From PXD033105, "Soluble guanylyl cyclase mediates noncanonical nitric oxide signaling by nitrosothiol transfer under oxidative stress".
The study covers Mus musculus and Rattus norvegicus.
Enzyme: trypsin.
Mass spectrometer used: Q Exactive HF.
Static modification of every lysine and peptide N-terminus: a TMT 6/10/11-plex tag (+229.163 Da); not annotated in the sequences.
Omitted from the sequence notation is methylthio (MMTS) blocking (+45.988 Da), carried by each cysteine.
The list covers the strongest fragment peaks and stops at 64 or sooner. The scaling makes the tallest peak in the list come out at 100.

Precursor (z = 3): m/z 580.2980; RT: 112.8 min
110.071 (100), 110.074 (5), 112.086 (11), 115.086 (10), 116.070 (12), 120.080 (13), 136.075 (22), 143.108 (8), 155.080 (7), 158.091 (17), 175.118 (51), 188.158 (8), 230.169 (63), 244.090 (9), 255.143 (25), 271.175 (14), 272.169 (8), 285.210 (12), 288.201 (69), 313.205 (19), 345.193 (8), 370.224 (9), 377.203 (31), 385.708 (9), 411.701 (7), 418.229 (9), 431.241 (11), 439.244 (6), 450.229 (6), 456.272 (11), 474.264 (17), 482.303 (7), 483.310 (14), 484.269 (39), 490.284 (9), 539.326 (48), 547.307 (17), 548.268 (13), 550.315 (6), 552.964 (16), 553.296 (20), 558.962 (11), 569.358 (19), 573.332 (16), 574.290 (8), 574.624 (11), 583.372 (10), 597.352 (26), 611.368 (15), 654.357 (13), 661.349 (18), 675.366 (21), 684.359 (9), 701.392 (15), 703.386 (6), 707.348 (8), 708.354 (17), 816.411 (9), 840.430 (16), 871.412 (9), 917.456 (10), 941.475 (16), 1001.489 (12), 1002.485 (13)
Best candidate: M[Oxidation]GNLHTWDGPLPR [99%]
Chemical formula: C74[13C]4H120N21[15N]O21S; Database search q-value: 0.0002; Residues the ladder does not order: G2-N3, P10-L11
Assignments: 110.07 is immonium H | 112.09 is immonium R-NH3 | 158.09 is y1-NH3 | 175.12 is y1 | 230.17 is tag ion | 255.14 is y2-NH3 | 272.17 is y2 | 370.22 is b2-CH4SO | 377.20 is b1 | 450.23 is b6++ | 482.30 is y4 | 484.27 is b3-CH4SO | 539.33 is y5 | 548.27 is b3 | 558.96 is parent-CH4SO+++ | 574.29 is parent-H2O+++ | 574.62 is parent-NH3+++ | 597.35 is b4-CH4SO | 654.36 is y6 | 661.35 is b4 | 840.43 is y7 | 941.48 is y8
Likely also present: M[Oxidation]LGQM[Oxidation]TDQVADLR, 3+, precursor 580.29. Ions: 288.20 is y2 | 474.26 is y4 | 490.28 is b2 | 547.31 is b3 | 573.33 is y5 | 675.37 is b4 | 701.39 is y6 | 816.41 is y7 | 917.46 is y8